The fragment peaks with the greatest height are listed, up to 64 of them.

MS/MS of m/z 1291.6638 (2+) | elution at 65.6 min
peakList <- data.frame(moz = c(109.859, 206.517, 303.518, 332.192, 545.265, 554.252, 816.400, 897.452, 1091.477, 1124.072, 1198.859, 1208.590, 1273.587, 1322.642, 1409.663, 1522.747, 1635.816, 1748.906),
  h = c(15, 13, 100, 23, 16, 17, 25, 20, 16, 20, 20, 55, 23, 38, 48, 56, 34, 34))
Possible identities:
  TTSPNAYVIILSNPVDAMTYVANK, probability 0.90
Mods: none
Chemical formula: C115H184N28O37S
Calculated mass: 2581.3098 Da
Precursor mass error: +1.3 ppm
Matched intensity: 64%
Bonds covered: 8 of 23
From protein: Malate dehydrogenase (mdh, A0ABT6TCM2)
Location: 113-136
Observed mass: 2581.313 Da
Stretches of unproven order: T1-V8, P14-D16, A17-V21, A22-K24
Explained peaks:
332.19,y3
545.27,PNAYV internal
554.25,b6-H2O
816.40,b8-H2O
897.45,y8
1208.59,y11
1322.64,y12
1409.66,y13
1522.75,y14
1635.82,y15
1748.91,y16

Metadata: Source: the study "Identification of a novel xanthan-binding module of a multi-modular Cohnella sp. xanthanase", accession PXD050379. Organism: Cohnella sp. Cleavage enzyme: trypsin. Measured on Q Exactive HF (HCD).